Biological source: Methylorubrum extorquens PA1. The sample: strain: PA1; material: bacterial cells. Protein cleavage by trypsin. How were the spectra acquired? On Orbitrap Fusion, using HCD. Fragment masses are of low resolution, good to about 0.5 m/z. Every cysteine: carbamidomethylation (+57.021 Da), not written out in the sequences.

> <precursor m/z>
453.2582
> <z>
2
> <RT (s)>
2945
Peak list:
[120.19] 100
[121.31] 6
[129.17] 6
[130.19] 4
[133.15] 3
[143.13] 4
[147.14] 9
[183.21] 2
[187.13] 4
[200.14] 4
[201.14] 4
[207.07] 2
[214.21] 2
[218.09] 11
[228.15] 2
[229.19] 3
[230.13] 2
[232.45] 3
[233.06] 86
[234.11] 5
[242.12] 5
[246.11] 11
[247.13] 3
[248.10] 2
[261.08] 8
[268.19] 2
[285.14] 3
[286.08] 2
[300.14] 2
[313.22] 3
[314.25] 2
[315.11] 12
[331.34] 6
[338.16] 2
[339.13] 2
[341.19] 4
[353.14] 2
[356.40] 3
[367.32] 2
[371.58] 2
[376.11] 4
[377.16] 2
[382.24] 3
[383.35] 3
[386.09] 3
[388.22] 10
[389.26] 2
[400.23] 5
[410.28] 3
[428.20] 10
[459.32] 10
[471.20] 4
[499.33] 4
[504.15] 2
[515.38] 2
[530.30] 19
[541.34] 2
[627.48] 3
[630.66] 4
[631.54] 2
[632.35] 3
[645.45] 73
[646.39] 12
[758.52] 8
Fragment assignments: 147.14 y1 +K; 218.09 y2 +A; 331.34 y3 +L; 388.22 y4 +G; 459.32 y5 +A; 530.30 y6 +A; 645.45 y7 +D; 758.52 y8 +L; 261.08 b2 +FL; 376.11 b3 +D; 129.17 y1-H2O; 200.14 y2-H2O; 201.14 y2-NH3; 313.22 y3-H2O; 627.48 y7-H2O; 233.06 a2; 389.26 y4 isotope; 646.39 y7 isotope
Call: FLDAAGLAK [almost certain]
Modified residues: none
Chemical formula: C42H68N10O12
Bond coverage: 8 of 8
Protein match: Small ribosomal subunit protein bS16 (rpsP, A9W0G1)
Organism: Methylorubrum extorquens
Observed mass: 904.502 Da
Residues the ladder does not order: none